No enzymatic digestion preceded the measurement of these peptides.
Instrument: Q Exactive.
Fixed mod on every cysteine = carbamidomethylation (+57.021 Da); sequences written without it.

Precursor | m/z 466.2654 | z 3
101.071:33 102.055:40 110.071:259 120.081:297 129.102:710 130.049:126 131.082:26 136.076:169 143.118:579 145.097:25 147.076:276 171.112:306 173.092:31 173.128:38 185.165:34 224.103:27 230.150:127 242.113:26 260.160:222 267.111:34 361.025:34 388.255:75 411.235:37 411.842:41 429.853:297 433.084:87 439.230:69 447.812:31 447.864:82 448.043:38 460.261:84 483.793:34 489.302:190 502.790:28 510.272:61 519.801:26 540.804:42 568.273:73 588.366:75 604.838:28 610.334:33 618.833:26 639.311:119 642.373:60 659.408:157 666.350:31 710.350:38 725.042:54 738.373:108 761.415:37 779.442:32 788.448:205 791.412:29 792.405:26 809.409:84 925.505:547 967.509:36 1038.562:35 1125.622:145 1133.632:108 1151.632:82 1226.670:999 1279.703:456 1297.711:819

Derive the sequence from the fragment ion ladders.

Precursor: m/z 466.2654; charge: 3+; neutral mass: 1395.774 Da.

For the y series, read from the C-terminus and start from water plus a proton (19.018):
y1 147.076: +128.058 = Q
y2 260.160: +113.084 = L/I
y3 388.255: +128.095 = K
y4 489.302: +101.047 = T
y5 588.366: +99.064 = V
y6 659.408: +71.042 = A
y7 788.448: +129.040 = E
y8 925.505: +137.057 = H
y10 1125.622: +200.117 = a gap that could be L/I + S, or T + V
y11 1226.670: +101.048 = T
y12 1297.711: +71.041 = A
Delta mass, final y ion to intact peptide (MH+): 99.07 = V

From a start of one proton (1.007), the b ions read from the N-terminal end:
b2 171.112: +170.105 = a gap that could be A + V, or G + L/I
b ion 738.373: +567.261 = a gap (residues unknown)
b ion 809.409: +71.036 = A

From these steps alone: VAT[200.117 Da]HEAVTKLQ. Mass does not tell L from I, so L stands for either.

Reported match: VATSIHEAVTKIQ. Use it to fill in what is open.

SI accounts for the 200.117 gap (calc. 200.116).
Peptide mass: 1395.772 Da (calculated).

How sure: very strong
Annotation: imm(Q) 101.071, imm(E) 102.055, imm(H) 110.071, y1-NH3 130.049, a2 143.118, internal-AT-CO 145.097, y1 147.076, b2 171.112, internal-AT 173.092, internal-TK 230.150, y2 260.160, y3 388.255, internal-TSIH 439.230, prec-H2O+++ 460.261, y4 489.302, y9++ 519.801, y5 588.366, y11-H2O++ 604.838, y6 659.408, b7 738.373, y7 788.448, b8 809.409, y8 925.505, y10 1125.622, y11 1226.670, y12-H2O 1279.703, y12 1297.711